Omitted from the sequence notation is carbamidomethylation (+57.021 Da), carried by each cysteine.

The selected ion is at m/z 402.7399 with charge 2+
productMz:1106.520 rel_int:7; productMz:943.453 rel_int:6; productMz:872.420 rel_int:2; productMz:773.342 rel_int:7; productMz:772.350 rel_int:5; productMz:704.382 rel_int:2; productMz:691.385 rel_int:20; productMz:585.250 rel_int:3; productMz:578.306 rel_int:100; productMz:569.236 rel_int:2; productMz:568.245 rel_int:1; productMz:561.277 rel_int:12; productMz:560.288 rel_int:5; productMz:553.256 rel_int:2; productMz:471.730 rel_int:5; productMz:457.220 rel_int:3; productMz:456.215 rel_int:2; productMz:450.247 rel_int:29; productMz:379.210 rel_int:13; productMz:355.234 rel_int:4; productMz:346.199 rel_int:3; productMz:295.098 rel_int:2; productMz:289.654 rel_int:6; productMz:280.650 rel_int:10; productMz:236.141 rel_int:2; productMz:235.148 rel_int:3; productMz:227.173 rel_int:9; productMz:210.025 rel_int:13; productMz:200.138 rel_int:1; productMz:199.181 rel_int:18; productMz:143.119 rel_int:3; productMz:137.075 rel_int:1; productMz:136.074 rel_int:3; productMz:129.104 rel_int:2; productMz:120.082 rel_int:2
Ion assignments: 379.210 y3+, 450.247 y4+, 578.306 y5+, 289.654 y5++, 691.385 y6+, 346.199 y6++, 227.173 b2+, 355.234 b3+, 561.277 y5-NH3+, 199.181 a2+, 120.082 imm F
Peptide: LLQAGFR (prob. 0.98)
Formula: C37H61N11O9
Theoretical neutral mass: 803.4654 Da
Error: -0.2 ppm
Matched intensity: 70%
Cleavages seen: 4 of 6
Neutral mass: 803.465 Da

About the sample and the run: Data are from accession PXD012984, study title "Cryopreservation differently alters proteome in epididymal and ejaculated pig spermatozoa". The biological source of the sample is Sus scrofa domesticus. Experimental condition: material: spermatozoa. The digestion used trypsin. Spectrometer: TripleTOF 5600.